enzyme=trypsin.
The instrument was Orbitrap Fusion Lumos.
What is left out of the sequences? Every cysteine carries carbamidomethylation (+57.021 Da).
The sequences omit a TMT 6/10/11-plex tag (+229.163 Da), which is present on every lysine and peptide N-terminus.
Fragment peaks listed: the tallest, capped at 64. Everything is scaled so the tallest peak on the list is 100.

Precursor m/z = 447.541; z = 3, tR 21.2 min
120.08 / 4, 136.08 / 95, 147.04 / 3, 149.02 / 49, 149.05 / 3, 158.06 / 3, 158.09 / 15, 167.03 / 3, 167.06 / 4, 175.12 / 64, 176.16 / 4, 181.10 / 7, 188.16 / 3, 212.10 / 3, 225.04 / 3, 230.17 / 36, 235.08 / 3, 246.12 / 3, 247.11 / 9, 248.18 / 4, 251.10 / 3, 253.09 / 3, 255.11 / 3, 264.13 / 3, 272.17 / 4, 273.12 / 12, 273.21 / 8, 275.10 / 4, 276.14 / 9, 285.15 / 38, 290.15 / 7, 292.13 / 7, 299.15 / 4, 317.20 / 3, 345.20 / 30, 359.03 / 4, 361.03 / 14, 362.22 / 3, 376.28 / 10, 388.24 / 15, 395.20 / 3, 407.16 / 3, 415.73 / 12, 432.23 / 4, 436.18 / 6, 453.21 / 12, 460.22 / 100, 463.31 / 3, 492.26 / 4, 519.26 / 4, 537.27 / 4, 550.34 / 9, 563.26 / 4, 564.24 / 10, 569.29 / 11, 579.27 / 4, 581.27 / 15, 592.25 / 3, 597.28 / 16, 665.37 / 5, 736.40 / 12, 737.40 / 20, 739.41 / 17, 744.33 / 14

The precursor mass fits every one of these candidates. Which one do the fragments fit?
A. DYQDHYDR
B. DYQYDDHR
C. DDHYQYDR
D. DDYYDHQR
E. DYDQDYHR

C

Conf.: secure
Fragment assignments:
| m/z | ion |
|---|---|
| 175.12 | y1 |
| 290.15 | y2 |
| 453.21 | y3 |
| 581.27 | y4 |
| 744.33 | y5 |
| 345.20 | b1 |
| 460.22 | b2 |
| 597.28 | b3 |
| 299.15 | b3(2+) |
| 158.09 | y1-17 |
| 273.12 | y2-17 |
| 436.18 | y3-17 |
| 563.26 | y4-18 |
| 564.24 | y4-17 |
| 579.27 | b3-18 |
| 317.20 | a1 |
| 432.23 | a2 |
| 569.29 | a3 |
| 253.09 | internal DH |
| 264.13 | internal YQ-28 |
| 292.13 | internal YQ |
| 407.16 | internal QYD |
| 136.08 | immonium Y |
| 230.17 | tag ion |